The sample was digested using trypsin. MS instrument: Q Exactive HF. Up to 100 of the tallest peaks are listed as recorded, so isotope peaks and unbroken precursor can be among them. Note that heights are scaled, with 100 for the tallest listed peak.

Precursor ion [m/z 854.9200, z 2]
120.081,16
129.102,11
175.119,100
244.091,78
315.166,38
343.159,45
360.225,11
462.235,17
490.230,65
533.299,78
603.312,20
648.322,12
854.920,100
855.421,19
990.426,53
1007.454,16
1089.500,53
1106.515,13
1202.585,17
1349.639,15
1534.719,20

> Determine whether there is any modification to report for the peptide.
No modifications to list.

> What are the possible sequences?
AGDVFIVTEEDRMAR (0.99)

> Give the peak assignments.
y1 +R 175.12, y4 +RMA 533.30, y5 +D 648.32, y8 +TEE 1007.45, y9 +V 1106.52, b3 +AGD 244.09, b4 +V 343.16, b5 +F 490.23, b6 +I 603.31, b14 1534.72, y8-NH3 990.43, y9-NH3 1089.50, y10-NH3 1202.59, y11-NH3 1349.64, a4 315.17, a5 462.24, precursor^2 854.92, VFI internal 360.23, imm(F) 120.08, precursor^2+i 855.42

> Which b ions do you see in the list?
b3, b4, b5, b6 and b14.

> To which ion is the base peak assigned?
The ion y1 gives the peak at m/z 175.119; it corresponds to the last residue (R), charge 1+.

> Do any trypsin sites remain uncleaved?
1 found, after R12.